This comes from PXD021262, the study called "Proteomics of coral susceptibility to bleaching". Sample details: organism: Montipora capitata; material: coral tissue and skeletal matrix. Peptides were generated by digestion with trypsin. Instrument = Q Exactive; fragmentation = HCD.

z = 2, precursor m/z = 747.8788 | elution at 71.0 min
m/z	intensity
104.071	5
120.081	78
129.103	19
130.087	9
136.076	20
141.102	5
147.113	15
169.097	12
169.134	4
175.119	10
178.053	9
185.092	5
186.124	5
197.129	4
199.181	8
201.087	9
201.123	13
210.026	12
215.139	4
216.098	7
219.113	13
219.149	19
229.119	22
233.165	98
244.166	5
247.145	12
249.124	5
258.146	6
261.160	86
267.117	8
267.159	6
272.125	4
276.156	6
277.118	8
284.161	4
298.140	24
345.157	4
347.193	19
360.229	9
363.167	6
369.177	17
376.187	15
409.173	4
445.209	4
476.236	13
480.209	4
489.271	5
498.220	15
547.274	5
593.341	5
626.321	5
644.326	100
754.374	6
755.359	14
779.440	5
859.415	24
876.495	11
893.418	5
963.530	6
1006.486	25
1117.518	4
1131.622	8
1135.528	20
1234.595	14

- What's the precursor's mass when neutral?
  Applying (m/z − 1.00728) × 2 yields 1493.743 Da.

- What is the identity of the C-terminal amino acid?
  It is lysine (K).

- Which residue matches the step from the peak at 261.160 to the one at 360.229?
  Gap: 99.069 | Match: valine (V) | Residue mass: 99.068

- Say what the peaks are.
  {"147.113": "y1", "276.156": "y2", "347.193": "y3", "476.236": "y4", "547.274": "y5", "644.326": "y6", "859.415": "y8", "1006.486": "y9", "1135.528": "y10", "1234.595": "y11", "261.160": "b2", "360.229": "b3", "489.271": "b4", "129.103": "y1-H2O", "130.087": "y1-NH3", "258.146": "y2-H2O", "626.321": "y6-H2O", "754.374": "y7-H2O", "755.359": "y7-NH3", "1117.518": "y10-H2O", "233.165": "a2", "141.102": "int(PA-CO)", "169.097": "int(PA)", "201.087": "int(AE)", "201.123": "int(VE-CO)", "216.098": "int(SQ)", "219.149": "int(FV-CO)", "229.119": "int(VE)", "247.145": "int(FV)", "249.124": "int(EF-CO)", "272.125": "int(AEA)", "277.118": "int(EF)", "298.140": "int(PAE)", "345.157": "int(FSQ-H2O)", "363.167": "int(FSQ)", "369.177": "int(PAEA)", "376.187": "int(FVE)", "498.220": "int(PAEAE)", "120.081": "F immonium"}

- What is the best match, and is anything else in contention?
  IFVEFSQPAEAEK, 99%

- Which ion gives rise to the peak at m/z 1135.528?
  m/z 1135.528 is y10: the last 10 residues (EFSQPAEAEK), charge 1+.

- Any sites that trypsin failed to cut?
  No site was missed.